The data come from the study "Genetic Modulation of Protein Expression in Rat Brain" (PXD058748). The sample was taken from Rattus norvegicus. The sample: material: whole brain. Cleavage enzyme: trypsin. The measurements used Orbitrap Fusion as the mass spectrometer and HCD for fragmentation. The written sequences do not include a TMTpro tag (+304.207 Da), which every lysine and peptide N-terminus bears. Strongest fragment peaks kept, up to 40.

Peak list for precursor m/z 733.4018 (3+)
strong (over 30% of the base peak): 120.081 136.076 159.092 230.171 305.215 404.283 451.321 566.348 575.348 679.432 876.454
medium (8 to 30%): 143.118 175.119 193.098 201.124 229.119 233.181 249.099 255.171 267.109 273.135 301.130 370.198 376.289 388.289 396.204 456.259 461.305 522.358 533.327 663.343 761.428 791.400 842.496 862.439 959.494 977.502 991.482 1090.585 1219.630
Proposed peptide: VGGGWDTLEHYLDK
How sure: very strong
Lower-ranked matches: none
PTMs: only the fixed ones | Molecular formula: C88[13C]14H154N20[15N]4O29 | Theoretical neutral mass: 2197.1665 Da | Error: +7.8 ppm | Matched intensity: 68% | Bond coverage: 12 of 13 | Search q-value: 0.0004 | Precursor neutral mass: 2197.184 Da
Peak identities:
136.076,immonium Y
159.092,immonium W
201.124,int LD-CO
229.119,int LD
249.099,int EH-H2O
267.109,int EH
273.135,int HY-CO
301.130,int HY
305.215,cleaved tag
376.289,a1
404.283,b1
451.321,y1
461.305,b2
566.348,y2
575.348,b4
679.432,y3
761.428,b5
842.496,y4
876.454,b6
959.494,b7-H2O
977.502,b7
1090.585,b8
1219.630,b9